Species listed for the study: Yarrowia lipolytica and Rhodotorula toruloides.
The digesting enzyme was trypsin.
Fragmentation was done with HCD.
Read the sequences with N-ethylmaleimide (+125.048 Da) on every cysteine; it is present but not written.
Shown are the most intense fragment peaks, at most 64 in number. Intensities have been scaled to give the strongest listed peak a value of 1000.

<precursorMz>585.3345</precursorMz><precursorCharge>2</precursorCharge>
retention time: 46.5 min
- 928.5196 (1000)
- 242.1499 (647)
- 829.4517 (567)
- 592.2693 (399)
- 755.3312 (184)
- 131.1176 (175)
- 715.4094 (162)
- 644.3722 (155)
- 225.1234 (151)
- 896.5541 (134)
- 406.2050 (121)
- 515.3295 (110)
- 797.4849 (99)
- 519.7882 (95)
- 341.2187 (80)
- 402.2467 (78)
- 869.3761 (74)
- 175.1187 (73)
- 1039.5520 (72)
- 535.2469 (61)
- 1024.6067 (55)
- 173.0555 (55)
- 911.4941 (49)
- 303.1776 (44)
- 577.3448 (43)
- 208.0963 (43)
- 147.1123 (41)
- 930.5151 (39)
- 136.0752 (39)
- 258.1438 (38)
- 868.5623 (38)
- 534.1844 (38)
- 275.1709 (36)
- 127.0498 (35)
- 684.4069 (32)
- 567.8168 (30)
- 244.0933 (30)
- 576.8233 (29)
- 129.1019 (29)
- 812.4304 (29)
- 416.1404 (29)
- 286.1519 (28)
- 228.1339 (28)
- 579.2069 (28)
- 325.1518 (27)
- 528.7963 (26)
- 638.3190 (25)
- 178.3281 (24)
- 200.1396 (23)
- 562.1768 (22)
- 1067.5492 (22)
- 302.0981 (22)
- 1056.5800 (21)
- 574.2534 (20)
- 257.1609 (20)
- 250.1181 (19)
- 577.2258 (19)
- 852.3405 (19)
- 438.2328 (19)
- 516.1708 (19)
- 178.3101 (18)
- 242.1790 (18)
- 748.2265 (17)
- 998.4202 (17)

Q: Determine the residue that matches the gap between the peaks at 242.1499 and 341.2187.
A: Gap 99.0688: valine (V), residue mass 99.0684.

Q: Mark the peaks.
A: 175.12 -> y1; 303.18 -> y2; 402.25 -> y3; 515.33 -> y4; 644.37 -> y5; 715.41 -> y6; 829.45 -> y7; 928.52 -> y8; 1056.58 -> y9; 528.80 -> y9++; 242.15 -> b2; 341.22 -> b3; 286.15 -> y2-NH3; 812.43 -> y7-NH3; 911.49 -> y8-NH3; 1039.55 -> y9-NH3; 519.79 -> y9-H2O++; 225.12 -> b2-NH3; 438.23 -> b4-NH3; 638.32 -> b6-NH3; 576.82 -> precursor-NH3++; 200.14 -> int(QV-CO); 228.13 -> int(QV)

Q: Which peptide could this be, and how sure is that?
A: {"LQVNAELVQR": "99%"}

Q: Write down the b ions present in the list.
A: b2 and b3.